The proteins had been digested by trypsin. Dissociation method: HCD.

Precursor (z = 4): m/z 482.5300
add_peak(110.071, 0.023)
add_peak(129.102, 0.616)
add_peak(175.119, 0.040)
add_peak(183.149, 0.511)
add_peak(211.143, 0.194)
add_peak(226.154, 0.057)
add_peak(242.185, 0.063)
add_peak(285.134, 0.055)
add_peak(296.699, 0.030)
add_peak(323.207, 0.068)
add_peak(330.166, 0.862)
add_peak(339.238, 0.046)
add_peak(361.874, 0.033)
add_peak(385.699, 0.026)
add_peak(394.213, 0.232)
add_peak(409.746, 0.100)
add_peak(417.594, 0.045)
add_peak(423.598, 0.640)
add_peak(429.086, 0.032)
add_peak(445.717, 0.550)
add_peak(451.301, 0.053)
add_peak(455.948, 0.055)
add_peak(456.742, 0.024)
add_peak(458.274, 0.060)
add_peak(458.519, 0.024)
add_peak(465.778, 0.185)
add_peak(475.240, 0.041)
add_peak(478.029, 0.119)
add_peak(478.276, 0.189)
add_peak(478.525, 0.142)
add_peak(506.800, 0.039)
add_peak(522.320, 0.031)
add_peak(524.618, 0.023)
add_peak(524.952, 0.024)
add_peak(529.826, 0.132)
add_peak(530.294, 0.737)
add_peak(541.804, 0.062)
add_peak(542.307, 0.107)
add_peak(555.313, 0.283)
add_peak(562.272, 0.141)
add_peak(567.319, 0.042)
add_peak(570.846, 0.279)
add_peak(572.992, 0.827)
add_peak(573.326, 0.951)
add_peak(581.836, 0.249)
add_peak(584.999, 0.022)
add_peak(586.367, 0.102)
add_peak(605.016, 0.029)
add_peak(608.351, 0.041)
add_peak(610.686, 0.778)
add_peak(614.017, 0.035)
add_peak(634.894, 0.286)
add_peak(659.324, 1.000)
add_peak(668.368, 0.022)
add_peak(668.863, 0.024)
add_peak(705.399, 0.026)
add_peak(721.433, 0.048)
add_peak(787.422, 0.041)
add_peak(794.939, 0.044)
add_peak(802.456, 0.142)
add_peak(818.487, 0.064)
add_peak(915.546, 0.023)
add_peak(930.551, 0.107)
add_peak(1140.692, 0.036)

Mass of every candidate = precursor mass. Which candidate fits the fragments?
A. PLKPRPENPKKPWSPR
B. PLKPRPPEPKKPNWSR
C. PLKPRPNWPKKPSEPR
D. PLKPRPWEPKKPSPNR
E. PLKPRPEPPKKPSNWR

The answer is PLKPRPEPPKKPSNWR, option E. The b and y ions that match come to 14 for A, 23 for B, 11 for C, 11 for D and 26 for E.

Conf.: 99%
Identified fragments: [(175.119, "y1"), (183.149, "a2"), (211.143, "b2"), (226.154, "internal-KP"), (242.185, "internal-LK"), (296.699, "b5++"), (323.207, "internal-PPK"), (330.166, "y5++"), (339.238, "b3"), (385.699, "y6-NH3++"), (394.213, "y6++"), (409.746, "b7++"), (423.598, "b11+++"), (451.301, "internal-PPKK"), (455.948, "b12+++"), (458.274, "b8++"), (475.240, "y3"), (478.029, "p-H2O++++"), (478.276, "p-NH3++++"), (478.525, "p-NH3++++ M+1"), (506.800, "b9++"), (530.294, "y13+++"), (555.313, "y9++"), (562.272, "y4"), (570.846, "b10++"), (572.992, "y14+++"), (573.326, "y14+++ M+1"), (584.999, "b15+++"), (610.686, "y15+++"), (634.894, "b11++"), (659.324, "y5"), (787.422, "y6"), (794.939, "y13++"), (818.487, "b7"), (915.546, "b8"), (1140.692, "b10")]